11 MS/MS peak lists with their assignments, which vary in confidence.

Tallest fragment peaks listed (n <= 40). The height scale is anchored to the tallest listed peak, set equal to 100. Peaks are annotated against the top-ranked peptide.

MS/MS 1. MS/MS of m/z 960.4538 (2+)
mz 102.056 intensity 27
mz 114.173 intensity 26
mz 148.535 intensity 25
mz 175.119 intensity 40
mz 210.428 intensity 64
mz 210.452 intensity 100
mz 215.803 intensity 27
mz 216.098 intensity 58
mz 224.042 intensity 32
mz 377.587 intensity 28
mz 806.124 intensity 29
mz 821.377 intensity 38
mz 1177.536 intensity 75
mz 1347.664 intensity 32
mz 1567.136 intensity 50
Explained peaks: 175.119 y1 +R | 821.377 y7 | 1177.536 y10 +EQV | 1347.664 y12 +GL | 216.098 b2 +NT | 102.056 immonium E
Candidates: {"NTDELGLEQVGIEMTDR": 0.90}
PTMs: none
Precursor mass error: -0.6 ppm
Bonds covered: 5 of 16
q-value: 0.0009
Protein: Dihydrolipoyl dehydrogenase (pdhD, P21880)
Observed mass: 1918.893 Da
Residues whose order the peaks leave open: N1-T2, D3-L5, G6-L7, E8-V10, G11-D16

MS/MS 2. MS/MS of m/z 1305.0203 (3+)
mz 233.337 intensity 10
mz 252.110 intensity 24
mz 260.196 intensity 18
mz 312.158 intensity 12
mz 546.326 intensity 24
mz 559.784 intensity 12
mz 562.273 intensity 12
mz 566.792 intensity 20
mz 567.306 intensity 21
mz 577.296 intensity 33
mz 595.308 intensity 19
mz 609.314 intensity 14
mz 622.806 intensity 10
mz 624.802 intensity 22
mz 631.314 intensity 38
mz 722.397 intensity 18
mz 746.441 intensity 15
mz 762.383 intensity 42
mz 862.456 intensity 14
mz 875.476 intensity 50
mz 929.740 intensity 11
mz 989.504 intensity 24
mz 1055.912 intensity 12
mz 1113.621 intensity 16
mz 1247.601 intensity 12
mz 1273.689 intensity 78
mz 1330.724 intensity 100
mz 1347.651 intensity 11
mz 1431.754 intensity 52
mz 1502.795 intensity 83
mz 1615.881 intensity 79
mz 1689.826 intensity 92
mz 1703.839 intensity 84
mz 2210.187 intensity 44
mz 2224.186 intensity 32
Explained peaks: 260.196 y2 +LK | 546.326 y5 +SAQ | 746.441 y7 +SL | 1273.689 y12 | 1330.724 y13 +G | 1431.754 y14 +T | 1502.795 y15 +A | 1615.881 y16 +I | 2210.187 y22 | 252.110 b2 +NH | 562.273 b5 +PNV | 762.383 b7 +TV | 875.476 b8 +I | 989.504 b9 +N | 559.784 b10^2+ +E | 1247.601 b11 +E | 1703.839 b15 | 595.308 PEGPTI internal
Candidates: {"NHPNVTVINEEVTE[Methyl]IPEGPTIIATGPLTSESLSAQLK": 0.25}
Observed mass: 3912.039 Da

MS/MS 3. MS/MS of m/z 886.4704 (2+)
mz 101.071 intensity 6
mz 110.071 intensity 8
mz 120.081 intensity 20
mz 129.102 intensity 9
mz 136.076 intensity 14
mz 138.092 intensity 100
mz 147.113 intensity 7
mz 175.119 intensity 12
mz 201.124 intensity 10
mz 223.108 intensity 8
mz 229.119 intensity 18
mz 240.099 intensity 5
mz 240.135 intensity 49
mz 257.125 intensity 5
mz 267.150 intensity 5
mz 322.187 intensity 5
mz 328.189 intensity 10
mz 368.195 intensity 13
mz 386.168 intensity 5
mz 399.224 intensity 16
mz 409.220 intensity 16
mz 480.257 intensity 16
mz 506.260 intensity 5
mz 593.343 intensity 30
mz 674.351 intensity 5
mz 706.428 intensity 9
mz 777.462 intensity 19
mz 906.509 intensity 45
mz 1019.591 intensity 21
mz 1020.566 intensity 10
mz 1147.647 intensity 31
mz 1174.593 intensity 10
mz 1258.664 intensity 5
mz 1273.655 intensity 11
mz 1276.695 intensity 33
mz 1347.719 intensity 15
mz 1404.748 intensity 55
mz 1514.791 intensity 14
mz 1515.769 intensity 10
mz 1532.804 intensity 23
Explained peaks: 175.119 y1 +R | 1147.647 y10 | 1276.695 y11 +E | 1404.748 y12 +Q | 1532.804 y13 +Q | 240.135 b2 +KQ[Ammonia-loss] | 368.195 b3 +Q | 1514.791 y13-H2O | 1515.769 y13-NH3 | 223.108 b2-NH3 | 386.168 QQE internal | 101.071 immonium Q | 120.081 immonium F
Candidates: {"KQ[Ammonia-loss]QQEVAELKDFVAR": 0.25}
Observed mass: 1770.926 Da

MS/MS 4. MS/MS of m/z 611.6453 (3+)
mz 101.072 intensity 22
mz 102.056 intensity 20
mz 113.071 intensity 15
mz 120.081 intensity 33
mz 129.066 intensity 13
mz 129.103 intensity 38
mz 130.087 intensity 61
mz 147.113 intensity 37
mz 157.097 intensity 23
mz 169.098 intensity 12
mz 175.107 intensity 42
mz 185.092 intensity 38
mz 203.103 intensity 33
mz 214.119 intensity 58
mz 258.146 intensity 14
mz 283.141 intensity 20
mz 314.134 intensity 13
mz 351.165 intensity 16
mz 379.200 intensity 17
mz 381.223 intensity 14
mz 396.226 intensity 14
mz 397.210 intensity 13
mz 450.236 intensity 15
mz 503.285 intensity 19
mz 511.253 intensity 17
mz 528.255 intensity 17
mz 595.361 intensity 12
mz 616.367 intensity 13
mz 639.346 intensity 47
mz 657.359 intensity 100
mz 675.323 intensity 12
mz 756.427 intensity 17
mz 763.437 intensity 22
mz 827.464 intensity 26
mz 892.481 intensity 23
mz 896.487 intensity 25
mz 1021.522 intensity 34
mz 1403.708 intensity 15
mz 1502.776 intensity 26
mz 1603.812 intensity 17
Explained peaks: 147.113 y1 +K | 1403.708 y11 | 1502.776 y12 +V | 1603.812 y13 +T | 129.066 b2 +GA | 129.103 y1-H2O | 130.087 y1-NH3 | 258.146 y2-NH3 | 101.072 a2 | 102.056 immonium E
Candidates: {"GATTVERDTEE[Methyl]EILQK": 0.05, "GATTVE[Methyl]RDTEEEILQK": 0.05, "GATTVERDTE[Methyl]EEILQK": 0.05, "GATTVERDTEEE[Methyl]ILQK": 0.05}
Same sequence; the site is what is uncertain.
Observed mass: 1831.914 Da

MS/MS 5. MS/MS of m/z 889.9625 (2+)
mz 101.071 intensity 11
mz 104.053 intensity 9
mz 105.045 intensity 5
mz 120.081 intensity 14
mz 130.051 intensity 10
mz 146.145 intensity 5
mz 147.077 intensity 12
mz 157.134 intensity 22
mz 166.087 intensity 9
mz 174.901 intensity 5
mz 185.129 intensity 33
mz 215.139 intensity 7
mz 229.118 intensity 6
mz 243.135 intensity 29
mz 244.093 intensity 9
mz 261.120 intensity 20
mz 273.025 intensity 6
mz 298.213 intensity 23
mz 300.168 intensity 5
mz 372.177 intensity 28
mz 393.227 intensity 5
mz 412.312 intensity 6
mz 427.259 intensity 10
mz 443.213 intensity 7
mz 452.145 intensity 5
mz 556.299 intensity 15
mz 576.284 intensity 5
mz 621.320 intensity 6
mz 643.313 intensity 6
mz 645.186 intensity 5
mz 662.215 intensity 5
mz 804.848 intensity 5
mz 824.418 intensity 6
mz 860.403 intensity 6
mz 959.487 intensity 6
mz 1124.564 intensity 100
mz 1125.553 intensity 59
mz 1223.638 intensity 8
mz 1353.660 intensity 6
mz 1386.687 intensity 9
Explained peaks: 166.087 y1 +F | 643.313 y5 | 1124.564 y10 | 1223.638 y11 +V | 185.129 b2 +AL | 298.213 b3 +L | 427.259 b4 +E | 556.299 b5 +E | 157.134 a2 | 215.139 LE-CO internal | 229.118 EV internal | 243.135 LE internal | 372.177 LEE internal | 101.071 immonium Q | 120.081 immonium F
Candidates: {"ALLEEVPGVVEVEQVF, carrying a sodium ion in place of a proton (+21.982 Da) at an undetermined site": 0.90}
Observed mass: 1777.910 Da

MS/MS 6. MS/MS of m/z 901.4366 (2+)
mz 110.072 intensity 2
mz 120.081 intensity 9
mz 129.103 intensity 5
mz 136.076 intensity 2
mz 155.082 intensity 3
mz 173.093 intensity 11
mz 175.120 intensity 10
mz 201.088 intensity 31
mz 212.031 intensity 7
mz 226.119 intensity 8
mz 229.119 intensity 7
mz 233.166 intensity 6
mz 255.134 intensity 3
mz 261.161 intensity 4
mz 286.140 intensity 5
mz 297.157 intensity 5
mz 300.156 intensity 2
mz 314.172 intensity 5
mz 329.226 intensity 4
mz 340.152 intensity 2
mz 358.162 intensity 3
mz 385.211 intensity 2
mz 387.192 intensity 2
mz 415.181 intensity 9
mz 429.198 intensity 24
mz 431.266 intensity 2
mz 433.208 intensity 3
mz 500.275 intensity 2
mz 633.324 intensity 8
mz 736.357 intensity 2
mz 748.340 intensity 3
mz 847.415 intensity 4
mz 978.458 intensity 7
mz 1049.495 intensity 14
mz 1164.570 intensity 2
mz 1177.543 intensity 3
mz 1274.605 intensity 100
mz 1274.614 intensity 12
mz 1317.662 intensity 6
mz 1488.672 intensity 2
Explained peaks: 175.120 y1 +R | 633.324 y5 | 748.340 y6 +D | 847.415 y7 +V | 978.458 y8 +M | 1049.495 y9 +A | 1177.543 y10 +Q | 1274.605 y11 +P | 201.088 b2 +AE | 314.172 b3 +I | 429.198 b4 +D | 736.357 b7-NH3 | 173.093 a2 | 226.119 PQ internal | 229.119 ID internal | 297.157 PQA internal | 340.152 EID-H2O internal | 358.162 EID internal
Candidates: {"AEIDVPQAMVDTELDR": 0.99}
PTMs: none
Precursor mass error: +1.3 ppm
Bonds covered: 11 of 15
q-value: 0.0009
Protein: Trigger factor (tig, P80698)
Observed mass: 1800.859 Da
Residues whose order the peaks leave open: A1-E2, T12-D15

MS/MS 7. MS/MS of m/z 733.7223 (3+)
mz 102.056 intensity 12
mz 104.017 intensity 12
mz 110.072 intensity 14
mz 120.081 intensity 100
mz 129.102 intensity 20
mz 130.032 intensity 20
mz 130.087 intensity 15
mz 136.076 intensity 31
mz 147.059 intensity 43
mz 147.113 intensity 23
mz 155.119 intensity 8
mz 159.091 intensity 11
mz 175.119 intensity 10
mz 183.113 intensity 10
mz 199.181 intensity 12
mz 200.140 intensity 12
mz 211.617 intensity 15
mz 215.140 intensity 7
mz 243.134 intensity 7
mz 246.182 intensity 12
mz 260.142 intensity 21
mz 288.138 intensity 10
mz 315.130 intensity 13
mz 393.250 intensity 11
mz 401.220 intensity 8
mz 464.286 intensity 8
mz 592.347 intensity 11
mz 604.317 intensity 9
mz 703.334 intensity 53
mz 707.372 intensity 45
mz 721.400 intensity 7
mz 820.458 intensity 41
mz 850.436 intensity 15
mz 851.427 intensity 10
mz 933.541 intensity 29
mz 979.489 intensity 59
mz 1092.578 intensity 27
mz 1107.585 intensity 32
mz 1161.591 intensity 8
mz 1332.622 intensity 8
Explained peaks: 175.119 y1 +R | 721.400 y12^2+ | 850.436 y15^2+ +GNS
Candidates: {"AIDSLGNSQPLTSRRNQVSR": 0.30, "KM[Oxidation]GEQLYLDSGTLTPMLKR via the M+2 peak": 0.10}
More than one sequence is compatible with the scan.
Observed mass: 2198.145 Da

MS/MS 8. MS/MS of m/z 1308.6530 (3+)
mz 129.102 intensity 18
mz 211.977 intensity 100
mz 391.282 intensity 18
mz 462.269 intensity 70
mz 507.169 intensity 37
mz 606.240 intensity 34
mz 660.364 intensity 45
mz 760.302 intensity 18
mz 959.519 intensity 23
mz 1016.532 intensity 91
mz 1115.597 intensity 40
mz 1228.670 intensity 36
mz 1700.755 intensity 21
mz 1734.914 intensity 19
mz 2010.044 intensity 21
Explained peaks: 1016.532 y8 | 1115.597 y9 +V | 1228.670 y10 +I
Candidates: {"ILEQYQVEMVAIGN[Deamidated]GTASRETEQFIVNVLRDM[Oxidation]PR": 0.40, "ILEQYQVEMVAIGNGTASRETEQFIVN[Deamidated]VLRDM[Oxidation]PR": 0.05}
Observed mass: 3922.937 Da

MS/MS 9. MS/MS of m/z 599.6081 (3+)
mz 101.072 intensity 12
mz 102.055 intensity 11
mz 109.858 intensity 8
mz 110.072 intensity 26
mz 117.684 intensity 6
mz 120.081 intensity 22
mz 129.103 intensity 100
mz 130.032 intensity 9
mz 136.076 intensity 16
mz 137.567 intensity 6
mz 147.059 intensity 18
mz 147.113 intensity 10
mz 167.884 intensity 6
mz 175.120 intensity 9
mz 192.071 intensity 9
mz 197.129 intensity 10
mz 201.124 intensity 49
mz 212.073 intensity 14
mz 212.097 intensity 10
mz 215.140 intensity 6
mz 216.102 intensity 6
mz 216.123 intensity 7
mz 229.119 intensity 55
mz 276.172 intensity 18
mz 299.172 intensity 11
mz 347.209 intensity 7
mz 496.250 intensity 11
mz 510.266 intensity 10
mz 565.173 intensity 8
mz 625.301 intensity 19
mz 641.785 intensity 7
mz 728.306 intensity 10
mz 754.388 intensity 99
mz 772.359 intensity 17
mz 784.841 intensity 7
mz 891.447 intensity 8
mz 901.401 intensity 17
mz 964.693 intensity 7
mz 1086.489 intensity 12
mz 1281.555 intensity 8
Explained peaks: 347.209 y3 +TGR[+14.0157] | 510.266 y4 +Y | 754.388 y6 +PF | 891.447 y7 +H | 1281.555 y10 +SEC[+71.0371] | 728.306 y11^2+ +C[+71.0371] | 784.841 y12^2+ +I | 229.119 b2 +VE | 201.124 a2 | 565.173 C[+71.0371]SEC[+71.0371] internal | 102.055 immonium E | 110.072 immonium H | 120.081 immonium F | 136.076 immonium Y
Candidates: {"VEIC[+71.0371]SEC[+71.0371]HPFYTGR[+14.0157]": 0.25}
Observed mass: 1795.802 Da

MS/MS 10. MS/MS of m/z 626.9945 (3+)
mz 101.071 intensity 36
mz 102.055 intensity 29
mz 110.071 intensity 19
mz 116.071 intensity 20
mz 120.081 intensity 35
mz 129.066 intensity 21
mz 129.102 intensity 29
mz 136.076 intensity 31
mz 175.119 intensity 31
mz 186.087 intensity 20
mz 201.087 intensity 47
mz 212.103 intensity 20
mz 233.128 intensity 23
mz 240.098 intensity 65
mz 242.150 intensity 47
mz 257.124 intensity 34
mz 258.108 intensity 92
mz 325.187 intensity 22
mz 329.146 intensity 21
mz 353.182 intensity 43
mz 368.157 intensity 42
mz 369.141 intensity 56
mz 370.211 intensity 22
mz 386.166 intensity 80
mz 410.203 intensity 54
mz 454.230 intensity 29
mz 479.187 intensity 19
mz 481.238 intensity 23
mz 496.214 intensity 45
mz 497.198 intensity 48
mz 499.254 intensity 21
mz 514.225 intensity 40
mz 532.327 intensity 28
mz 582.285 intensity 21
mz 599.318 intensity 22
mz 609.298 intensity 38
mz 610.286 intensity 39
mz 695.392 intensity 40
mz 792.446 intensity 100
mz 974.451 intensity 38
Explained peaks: 175.119 y1 +R | 532.327 y4 +MLL | 695.392 y5 +Y | 792.446 y6 +P | 974.451 b8 | 102.055 immonium E | 120.081 immonium F | 136.076 immonium Y
Candidates: {"KDPFEE[Methyl]VDLPYMLLR": 0.10, "KDPFE[Methyl]EVDLPYMLLR": 0.10, "KDPFEEVD[Methyl]LPYMLLR": 0.05, "KD[Methyl]PFEEVDLPYMLLR": 0.05}
Same sequence; the site is what is uncertain.
Observed mass: 1877.962 Da

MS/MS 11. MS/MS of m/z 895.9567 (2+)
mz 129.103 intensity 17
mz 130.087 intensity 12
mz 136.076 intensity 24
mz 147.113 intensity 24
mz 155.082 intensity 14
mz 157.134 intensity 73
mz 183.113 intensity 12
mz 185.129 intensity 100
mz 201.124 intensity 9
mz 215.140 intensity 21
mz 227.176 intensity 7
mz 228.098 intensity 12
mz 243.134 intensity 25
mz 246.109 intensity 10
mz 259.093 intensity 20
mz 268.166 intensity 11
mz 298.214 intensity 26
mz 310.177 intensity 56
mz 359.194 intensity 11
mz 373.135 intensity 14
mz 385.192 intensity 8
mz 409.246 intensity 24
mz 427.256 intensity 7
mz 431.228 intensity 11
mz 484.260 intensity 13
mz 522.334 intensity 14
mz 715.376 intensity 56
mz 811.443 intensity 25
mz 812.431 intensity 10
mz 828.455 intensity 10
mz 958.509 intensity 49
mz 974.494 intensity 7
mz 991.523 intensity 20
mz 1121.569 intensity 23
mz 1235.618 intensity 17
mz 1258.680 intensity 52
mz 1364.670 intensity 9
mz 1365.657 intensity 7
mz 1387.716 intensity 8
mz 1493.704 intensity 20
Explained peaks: no assignments
Candidates: no confident match
Observed mass: 1789.899 Da

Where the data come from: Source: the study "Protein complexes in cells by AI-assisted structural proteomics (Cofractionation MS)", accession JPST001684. The biological source of the sample is Bacillus subtilis subsp. subtilis str. 168. The study maps protein–protein interactions in Bacillus subtilis by combining in-cell crosslinking MS, co-fractionation MS and AlphaFold-Multimer structure prediction. In this co-fractionation dataset, lysates of cells crosslinked in vivo with DSSO and of untreated cells (three replicates each) were separated by size exclusion chromatography and fractions analysed by label-free LC-MS/MS to compare co-elution profiles. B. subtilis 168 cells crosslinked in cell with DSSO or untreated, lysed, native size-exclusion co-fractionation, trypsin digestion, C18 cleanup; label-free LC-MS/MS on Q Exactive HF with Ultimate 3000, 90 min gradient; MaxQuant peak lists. Proteolysis was carried out with trypsin.